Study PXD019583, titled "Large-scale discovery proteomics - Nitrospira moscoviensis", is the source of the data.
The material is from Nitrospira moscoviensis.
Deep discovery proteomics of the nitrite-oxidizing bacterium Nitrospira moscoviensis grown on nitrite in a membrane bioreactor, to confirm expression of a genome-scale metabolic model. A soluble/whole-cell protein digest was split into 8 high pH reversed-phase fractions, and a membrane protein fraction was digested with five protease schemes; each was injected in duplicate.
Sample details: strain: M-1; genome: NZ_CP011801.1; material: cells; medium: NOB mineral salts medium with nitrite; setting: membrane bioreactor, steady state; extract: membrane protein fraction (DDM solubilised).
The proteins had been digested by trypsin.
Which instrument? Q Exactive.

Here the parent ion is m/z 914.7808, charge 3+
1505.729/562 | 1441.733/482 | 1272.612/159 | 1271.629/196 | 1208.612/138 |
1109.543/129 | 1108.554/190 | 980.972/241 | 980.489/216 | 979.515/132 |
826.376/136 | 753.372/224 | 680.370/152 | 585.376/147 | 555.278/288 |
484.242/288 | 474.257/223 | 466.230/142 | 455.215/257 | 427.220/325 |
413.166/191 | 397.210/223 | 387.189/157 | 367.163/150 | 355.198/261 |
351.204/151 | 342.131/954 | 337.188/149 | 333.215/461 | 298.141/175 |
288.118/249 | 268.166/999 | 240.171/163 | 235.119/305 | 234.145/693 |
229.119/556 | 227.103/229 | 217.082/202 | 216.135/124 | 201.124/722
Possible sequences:
1) VEPAVSEAPEDIPHYELADM[Oxidation]SIVSK: 0.90
Modifications: oxidation on M20; Monoisotopic mass: 2741.3106 Da; Precursor error: +3.6 ppm; Matched intensity: 73%; Cleavages seen: 9 of 24; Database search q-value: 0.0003; Taxon: Nitrospira moscoviensis; Measured neutral mass: 2741.321 Da
Fragment ions:
PAV internal 268.17
PED internal 342.13
a2 201.12
y2 234.15
y13 1505.73
b2 229.12
y13-CH4SO 1441.73
y3 333.22
PAVSE internal 484.24
PAVSEA internal 555.28
PAVS internal 355.20
PEDI internal 455.22
SEA internal 288.12
y13²⁺ 753.37
b4 397.21
y11 1271.63
APED internal 413.17
y10 1108.55
EPA internal 298.14
AVSE internal 387.19
y6 680.37
y9 979.52
y2-H2O 216.14